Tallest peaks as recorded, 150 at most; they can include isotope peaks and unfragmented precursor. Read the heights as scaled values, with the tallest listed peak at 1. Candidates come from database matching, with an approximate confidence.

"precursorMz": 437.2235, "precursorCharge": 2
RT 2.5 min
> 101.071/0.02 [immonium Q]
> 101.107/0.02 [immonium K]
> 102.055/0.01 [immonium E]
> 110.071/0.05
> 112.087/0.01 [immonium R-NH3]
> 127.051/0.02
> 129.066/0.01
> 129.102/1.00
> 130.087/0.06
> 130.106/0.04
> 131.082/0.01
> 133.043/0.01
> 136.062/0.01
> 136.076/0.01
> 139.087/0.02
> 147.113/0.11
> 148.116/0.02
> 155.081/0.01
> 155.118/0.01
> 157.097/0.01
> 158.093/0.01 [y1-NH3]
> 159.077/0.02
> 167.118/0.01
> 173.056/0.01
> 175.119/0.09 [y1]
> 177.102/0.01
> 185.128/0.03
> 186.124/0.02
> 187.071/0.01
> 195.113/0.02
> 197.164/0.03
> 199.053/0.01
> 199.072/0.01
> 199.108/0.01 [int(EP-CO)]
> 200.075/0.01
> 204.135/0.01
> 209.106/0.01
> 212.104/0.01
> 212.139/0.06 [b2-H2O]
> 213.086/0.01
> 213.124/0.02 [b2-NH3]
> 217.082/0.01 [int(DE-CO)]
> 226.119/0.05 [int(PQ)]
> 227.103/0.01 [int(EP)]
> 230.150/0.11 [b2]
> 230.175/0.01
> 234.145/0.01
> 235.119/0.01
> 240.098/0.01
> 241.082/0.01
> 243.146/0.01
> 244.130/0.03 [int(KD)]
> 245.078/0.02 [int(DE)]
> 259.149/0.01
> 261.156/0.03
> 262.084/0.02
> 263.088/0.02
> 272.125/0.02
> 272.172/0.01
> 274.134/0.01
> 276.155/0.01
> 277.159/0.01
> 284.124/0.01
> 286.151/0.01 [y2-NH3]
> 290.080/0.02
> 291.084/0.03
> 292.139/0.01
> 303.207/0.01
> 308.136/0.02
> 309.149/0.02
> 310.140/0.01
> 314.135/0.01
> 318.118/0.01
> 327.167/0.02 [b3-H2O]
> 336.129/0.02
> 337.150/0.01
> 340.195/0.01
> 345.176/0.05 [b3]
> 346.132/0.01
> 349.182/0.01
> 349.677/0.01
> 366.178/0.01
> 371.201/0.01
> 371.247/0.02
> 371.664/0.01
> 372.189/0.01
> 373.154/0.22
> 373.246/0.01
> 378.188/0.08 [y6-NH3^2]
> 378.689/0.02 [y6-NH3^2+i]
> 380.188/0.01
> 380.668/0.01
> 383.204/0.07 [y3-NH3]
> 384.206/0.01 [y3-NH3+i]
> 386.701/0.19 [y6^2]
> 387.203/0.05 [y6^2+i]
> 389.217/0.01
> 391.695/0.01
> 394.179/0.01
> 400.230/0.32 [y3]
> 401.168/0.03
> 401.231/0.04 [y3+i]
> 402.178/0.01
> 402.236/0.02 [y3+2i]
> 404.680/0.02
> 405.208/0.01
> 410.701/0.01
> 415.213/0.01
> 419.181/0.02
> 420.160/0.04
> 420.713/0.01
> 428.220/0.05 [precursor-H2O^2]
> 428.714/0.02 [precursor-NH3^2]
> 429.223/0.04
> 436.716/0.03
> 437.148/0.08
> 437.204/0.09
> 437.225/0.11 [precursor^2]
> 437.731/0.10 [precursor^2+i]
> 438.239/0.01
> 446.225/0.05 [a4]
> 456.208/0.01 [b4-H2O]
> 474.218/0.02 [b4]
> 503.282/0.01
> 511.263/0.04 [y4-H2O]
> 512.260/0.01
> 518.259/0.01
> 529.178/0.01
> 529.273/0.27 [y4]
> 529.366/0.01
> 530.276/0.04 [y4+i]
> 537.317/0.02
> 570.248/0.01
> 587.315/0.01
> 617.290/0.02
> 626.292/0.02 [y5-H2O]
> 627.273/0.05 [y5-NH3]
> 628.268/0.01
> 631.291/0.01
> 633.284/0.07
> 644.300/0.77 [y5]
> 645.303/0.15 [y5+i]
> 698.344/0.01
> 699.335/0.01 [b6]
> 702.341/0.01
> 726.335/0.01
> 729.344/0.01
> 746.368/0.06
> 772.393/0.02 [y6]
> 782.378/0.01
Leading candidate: TKDEPQR
Reliability: 0.99
Mass error: -3.1 ppm; Intensity explained: 50%; Bonds covered: 5 of 6; Protein match: CD9 antigen (CD9, P21926); Protein positions: 134-140; Organism: Homo sapiens; Measured neutral mass: 872.432 Da
Probably co-isolated: KIDEQNK [z=2] - 147.11 y1 | 261.16 y2 | 389.22 y3 | 518.26 y4 | 633.28 y5 | 746.37 y6

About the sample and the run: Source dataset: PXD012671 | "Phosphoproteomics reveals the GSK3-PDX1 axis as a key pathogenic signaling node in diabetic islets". The study covers Homo sapiens and Mus musculus. Enzymatic digestion was performed using trypsin. These are HCD spectra acquired on Q Exactive.